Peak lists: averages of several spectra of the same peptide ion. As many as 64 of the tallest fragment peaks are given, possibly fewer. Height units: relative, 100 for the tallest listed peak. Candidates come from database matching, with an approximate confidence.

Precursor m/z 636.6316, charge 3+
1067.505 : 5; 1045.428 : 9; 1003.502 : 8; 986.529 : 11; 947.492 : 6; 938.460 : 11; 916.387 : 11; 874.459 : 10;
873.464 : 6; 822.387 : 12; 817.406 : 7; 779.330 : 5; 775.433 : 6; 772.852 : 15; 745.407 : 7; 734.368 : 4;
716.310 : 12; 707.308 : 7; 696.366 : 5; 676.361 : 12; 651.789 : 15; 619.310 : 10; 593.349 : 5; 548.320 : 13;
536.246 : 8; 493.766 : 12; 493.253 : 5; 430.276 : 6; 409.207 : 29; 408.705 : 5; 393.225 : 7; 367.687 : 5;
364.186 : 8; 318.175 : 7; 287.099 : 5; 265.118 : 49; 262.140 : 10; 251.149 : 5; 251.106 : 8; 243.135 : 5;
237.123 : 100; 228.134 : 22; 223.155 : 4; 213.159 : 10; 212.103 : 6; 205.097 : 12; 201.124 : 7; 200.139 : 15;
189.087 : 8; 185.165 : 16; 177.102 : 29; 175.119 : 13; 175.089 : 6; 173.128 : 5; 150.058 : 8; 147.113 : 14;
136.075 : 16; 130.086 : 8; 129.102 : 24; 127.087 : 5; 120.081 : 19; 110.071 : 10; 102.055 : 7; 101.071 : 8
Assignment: TYVLEGTVEHQDSMGNK 0.99
Calculated mass: 1906.8731 Da
Bonds covered: 10 of 16
Source protein: Quercetin 2,3-dioxygenase (yhhW, P46852)
Species: Escherichia coli
Annotation:
101.071	imm. Q
102.055	imm. E
110.071	imm. H
129.102	y(1)-H2O
130.086	y(1)-NH3
136.075	imm. Y
147.113	y(1)
173.128	int TV-CO
185.165	int VL-CO
201.124	int TV
213.159	int VL
237.123	a(2)
243.135	int LE
265.118	b(2)
318.175	y(3)
364.186	b(3)
536.246	y(5)
651.789	y(12)²⁺
707.308	y(13)-H2O²⁺
716.310	y(13)²⁺
772.852	y(14)²⁺
779.330	y(7)
822.387	y(15)²⁺
916.387	y(8)
1045.428	y(9)

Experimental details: Taxon: Escherichia coli. Spectra were acquired by HCD fragmentation.